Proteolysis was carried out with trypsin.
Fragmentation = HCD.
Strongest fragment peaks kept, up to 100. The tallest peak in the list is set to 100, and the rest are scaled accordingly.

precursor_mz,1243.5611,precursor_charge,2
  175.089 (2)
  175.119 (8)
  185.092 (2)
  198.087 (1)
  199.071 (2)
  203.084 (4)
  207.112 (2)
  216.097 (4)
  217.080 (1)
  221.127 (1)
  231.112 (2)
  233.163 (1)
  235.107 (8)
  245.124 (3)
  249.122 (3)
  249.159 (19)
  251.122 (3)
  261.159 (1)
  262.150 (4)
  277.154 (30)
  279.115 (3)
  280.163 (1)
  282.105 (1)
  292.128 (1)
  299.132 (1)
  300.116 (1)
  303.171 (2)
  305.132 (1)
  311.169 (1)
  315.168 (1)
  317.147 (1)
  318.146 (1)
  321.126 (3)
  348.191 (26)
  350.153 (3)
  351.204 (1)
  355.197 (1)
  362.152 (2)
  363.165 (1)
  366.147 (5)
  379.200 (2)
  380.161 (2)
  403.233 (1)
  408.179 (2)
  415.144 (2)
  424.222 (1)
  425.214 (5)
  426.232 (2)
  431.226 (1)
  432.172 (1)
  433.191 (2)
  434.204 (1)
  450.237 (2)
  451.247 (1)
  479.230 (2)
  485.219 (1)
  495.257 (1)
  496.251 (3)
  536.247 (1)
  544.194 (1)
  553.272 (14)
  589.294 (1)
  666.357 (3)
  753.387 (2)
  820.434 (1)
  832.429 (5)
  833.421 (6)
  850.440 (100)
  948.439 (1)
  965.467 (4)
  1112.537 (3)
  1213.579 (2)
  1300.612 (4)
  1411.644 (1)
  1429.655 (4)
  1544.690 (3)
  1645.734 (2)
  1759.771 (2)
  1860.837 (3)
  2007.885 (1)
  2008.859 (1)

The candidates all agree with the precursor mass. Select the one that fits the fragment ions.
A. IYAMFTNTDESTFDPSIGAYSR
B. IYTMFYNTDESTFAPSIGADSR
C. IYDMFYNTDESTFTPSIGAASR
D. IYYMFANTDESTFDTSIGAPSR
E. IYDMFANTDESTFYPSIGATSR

A, peptide IYAMFTNTDESTFDPSIGAYSR.

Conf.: almost certain
Peak labels:
* 175.119 = y1
* 262.150 = y2
* 425.214 = y3
* 496.251 = y4
* 553.272 = y5
* 666.357 = y6
* 753.387 = y7
* 850.440 = y8
* 965.467 = y9
* 1112.537 = y10
* 1213.579 = y11
* 1300.612 = y12
* 1429.655 = y13
* 1544.690 = y14
* 1645.734 = y15
* 1759.771 = y16
* 2007.885 = y18
* 277.154 = b2
* 348.191 = b3
* 479.230 = b4
* 245.124 = y2-NH3
* 536.247 = y5-NH3
* 832.429 = y8-H2O
* 833.421 = y8-NH3
* 948.439 = y9-NH3
* 1411.644 = y13-H2O
* 249.159 = a2
* 175.089 = internal AM-CO
* 185.092 = internal PS
* 198.087 = internal TN-H2O
* 199.071 = internal TD-H2O
* 203.084 = internal AM
* 207.112 = internal YA-CO
* 216.097 = internal TN
* 217.080 = internal TD
* 221.127 = internal FT-CO
* 231.112 = internal FT-H2O
* 235.107 = internal YA
* 249.122 = internal FT
* 251.122 = internal MF-CO
* 279.115 = internal MF
* 282.105 = internal DPS-H2O
* 292.128 = internal GAY
* 299.132 = internal TNT-H2O
* 300.116 = internal DPS
* 317.147 = internal TNT
* 350.153 = internal AMF
* 355.197 = internal PSIG
* 362.152 = internal MFT-H2O
* 363.165 = internal FTN
* 366.147 = internal YAM
* 380.161 = internal MFT
* 426.232 = internal PSIGA
* 432.172 = internal TNTD
* 589.294 = internal PSIGAY